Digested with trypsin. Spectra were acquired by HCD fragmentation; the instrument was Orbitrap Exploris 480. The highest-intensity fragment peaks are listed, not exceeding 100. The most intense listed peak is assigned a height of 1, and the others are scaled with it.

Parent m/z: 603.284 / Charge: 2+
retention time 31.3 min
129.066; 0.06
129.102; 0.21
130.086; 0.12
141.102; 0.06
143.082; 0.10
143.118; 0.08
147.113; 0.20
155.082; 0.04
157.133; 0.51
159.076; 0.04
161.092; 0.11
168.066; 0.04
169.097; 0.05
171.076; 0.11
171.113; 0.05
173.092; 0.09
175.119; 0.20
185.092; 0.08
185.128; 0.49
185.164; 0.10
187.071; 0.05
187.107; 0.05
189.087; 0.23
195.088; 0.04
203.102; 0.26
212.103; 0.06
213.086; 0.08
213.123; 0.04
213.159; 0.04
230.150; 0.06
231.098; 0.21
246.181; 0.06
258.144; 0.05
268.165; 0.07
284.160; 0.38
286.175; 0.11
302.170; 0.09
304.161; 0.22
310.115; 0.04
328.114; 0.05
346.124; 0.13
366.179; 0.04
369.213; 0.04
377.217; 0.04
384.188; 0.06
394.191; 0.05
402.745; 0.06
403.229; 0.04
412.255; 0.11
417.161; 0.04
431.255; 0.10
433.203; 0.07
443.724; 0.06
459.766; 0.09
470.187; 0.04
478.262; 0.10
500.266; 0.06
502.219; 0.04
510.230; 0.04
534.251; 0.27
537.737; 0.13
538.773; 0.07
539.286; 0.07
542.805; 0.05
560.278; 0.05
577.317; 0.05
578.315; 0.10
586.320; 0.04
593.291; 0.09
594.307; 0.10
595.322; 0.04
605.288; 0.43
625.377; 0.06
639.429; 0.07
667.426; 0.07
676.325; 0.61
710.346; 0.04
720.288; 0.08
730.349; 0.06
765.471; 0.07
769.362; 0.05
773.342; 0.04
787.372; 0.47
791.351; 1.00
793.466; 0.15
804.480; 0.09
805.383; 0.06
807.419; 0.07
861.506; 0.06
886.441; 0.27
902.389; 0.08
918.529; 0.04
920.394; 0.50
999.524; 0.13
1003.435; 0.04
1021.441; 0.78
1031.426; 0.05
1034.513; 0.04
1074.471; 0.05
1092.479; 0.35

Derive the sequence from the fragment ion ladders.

The uncharged mass of the precursor at m/z 603.284 (2+) is 1204.553 Da.

y series, C-terminal end first, starting from the mass of water plus a proton (19.018):
y1 175.119: +156.101 = R
y2 304.161: +129.042 = E
y3 433.203: +129.042 = E
y4 534.251: +101.048 = T
y5 605.288: +71.037 = A
y6 676.325: +71.037 = A
y7 791.351: +115.026 = D
y8 920.394: +129.043 = E
y9 1021.441: +101.047 = T
y10 1092.479: +71.038 = A
Step from the final y ion to the whole peptide (MH+): 113.08 = L/I

b ions, from the N-terminus, starting at a proton (1.007):
b2 185.128: +184.121 = a mass that would fit A + L/I
b3 286.175: +101.047 = T

With a calculated mass of 1204.557 Da, LATEDAATEER is the matched peptide. The steps do not tell L from I, so the letters chosen there are not shown by the ladders.

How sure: 99%
Identified fragments: 143.082 int. AA | 155.082 int. AT-H2O | 157.133 a(2) | 159.076 int. DA-CO | 173.092 int. AT | 175.119 y(1) | 185.128 b(2) | 187.071 int. DA | 203.102 int. TE-CO | 213.086 int. TE-H2O | 231.098 int. TE | 268.165 b(3)-H2O | 286.175 b(3) | 304.161 y(2) | 328.114 int. TED-H2O | 346.124 int. TED | 417.161 int. ATED | 433.203 y(3) | 502.219 y(9)-H2O++ | 534.251 y(4) | 537.737 y(10)-H2O++ | 605.288 y(5) | 676.325 y(6) | 773.342 y(7)-H2O | 791.351 y(7) | 902.389 y(8)-H2O | 920.394 y(8) | 1003.435 y(9)-H2O | 1021.441 y(9) | 1074.471 y(10)-H2O | 1092.479 y(10)